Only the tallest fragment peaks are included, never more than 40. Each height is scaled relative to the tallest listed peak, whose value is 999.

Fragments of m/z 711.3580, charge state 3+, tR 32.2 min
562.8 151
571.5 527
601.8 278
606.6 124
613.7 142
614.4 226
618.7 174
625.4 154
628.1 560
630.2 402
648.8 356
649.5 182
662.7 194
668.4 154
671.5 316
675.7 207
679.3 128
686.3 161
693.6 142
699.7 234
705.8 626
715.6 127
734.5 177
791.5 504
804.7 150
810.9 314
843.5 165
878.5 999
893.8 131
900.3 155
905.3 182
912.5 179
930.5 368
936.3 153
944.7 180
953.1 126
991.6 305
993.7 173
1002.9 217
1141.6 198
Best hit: KVSRNEESPNLSGGTSSASPK
P(correct): 99%
Modified residues: none; Formula: C86H146N28O35; Calculated mass: 2131.0505 Da; Mass error: +0.8 ppm; Share of listed intensity explained: 48%; Cleavages seen: 7 of 20; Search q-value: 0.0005; Protein match: Protein enabled homolog isoform X1 (ENAH, A0A6J0T4E5); Protein positions: 667-687; Neutral mass: 2131.052 Da; Order taken from the database: K1-V2, S3-E7, P9-N10, G14-K21
Peak identities: y10 = 878.5, b11^2+ = 628.1, b10^2+ = 571.5, y9 = 791.5, b8 = 930.5, b12^2+ = 671.5, y11 = 991.6, y13^2+ = 601.8, b10 = 1141.6, b8-H2O = 912.5, y8 = 734.5, b20^2+ or y20-H2O^2+ = 993.7, b7 = 843.5, y19^2+ = 953.1

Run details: The sample was prepared from Pogona vitticeps. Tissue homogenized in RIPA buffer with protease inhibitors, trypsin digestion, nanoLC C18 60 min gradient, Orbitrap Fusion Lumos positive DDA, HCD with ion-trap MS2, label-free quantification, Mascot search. Enzymatic digestion was performed using trypsin. Data were collected on Orbitrap Fusion Lumos. Fragments were measured at unit resolution, so match them within 0.5 m/z.